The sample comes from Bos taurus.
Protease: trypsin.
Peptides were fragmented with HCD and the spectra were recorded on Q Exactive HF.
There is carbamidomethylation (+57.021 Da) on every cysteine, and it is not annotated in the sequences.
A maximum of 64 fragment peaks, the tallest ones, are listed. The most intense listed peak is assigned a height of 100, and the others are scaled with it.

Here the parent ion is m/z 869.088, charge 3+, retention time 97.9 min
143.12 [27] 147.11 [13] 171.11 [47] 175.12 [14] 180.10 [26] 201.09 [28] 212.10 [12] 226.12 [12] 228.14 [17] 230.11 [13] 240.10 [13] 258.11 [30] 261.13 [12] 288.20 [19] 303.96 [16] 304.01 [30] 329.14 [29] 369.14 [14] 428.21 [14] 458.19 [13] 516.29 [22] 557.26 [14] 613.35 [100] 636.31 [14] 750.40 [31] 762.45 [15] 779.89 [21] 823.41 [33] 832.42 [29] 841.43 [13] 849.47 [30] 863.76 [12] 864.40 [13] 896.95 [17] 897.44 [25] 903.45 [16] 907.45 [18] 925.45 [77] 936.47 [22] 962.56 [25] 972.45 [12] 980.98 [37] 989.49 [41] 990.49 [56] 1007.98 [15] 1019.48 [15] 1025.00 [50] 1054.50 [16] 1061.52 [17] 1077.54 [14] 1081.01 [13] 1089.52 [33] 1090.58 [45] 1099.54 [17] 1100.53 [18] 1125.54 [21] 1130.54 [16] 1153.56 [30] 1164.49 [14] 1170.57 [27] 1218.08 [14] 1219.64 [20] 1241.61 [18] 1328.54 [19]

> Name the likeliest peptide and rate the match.
VAEGAEAQGFSGLFAAYADHPPPFR (0.99)

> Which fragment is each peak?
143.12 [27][a2] 147.11 [13][unassigned] 171.11 [47][b2] 175.12 [14][y1] 180.10 [26][unassigned] 201.09 [28][internal AE] 212.10 [12][unassigned] 226.12 [12][unassigned] 228.14 [17][unassigned] 230.11 [13][unassigned] 240.10 [13][internal AEG-H2O] 258.11 [30][internal AEG] 261.13 [12][unassigned] 288.20 [19][unassigned] 303.96 [16][unassigned] 304.01 [30][unassigned] 329.14 [29][internal EAQ] 369.14 [14][unassigned] 428.21 [14][b5] 458.19 [13][unassigned] 516.29 [22][y4] 557.26 [14][b6] 613.35 [100][y5] 636.31 [14][unassigned] 750.40 [31][y6] 762.45 [15][unassigned] 779.89 [21][y14 2+] 823.41 [33][y15 2+] 832.42 [29][unassigned] 841.43 [13][unassigned] 849.47 [30][unassigned] 863.76 [12][unassigned] 864.40 [13][unassigned] 896.95 [17][y16 2+] 897.44 [25][unassigned] 903.45 [16][unassigned] 907.45 [18][unassigned] 925.45 [77][y17 2+] 936.47 [22][y8] 962.56 [25][unassigned] 972.45 [12][unassigned] 980.98 [37][y18-NH3 2+] 989.49 [41][y18 2+] 990.49 [56][unassigned] 1007.98 [15][unassigned] 1019.48 [15][unassigned] 1025.00 [50][y19 2+] 1054.50 [16][unassigned] 1061.52 [17][unassigned] 1077.54 [14][unassigned] 1081.01 [13][y20-NH3 2+] 1089.52 [33][y20 2+] 1090.58 [45][unassigned] 1099.54 [17][y9] 1100.53 [18][unassigned] 1125.54 [21][unassigned] 1130.54 [16][unassigned] 1153.56 [30][y22 2+] 1164.49 [14][unassigned] 1170.57 [27][y10] 1218.08 [14][y23 2+] 1219.64 [20][unassigned] 1241.61 [18][y11] 1328.54 [19][unassigned]

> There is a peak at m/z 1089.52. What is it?
The peak at m/z 1089.52 is assigned to y20 2+, which represents the last 20 residues (EAQGFSGLFAAYADHPPPFR), charge 2+.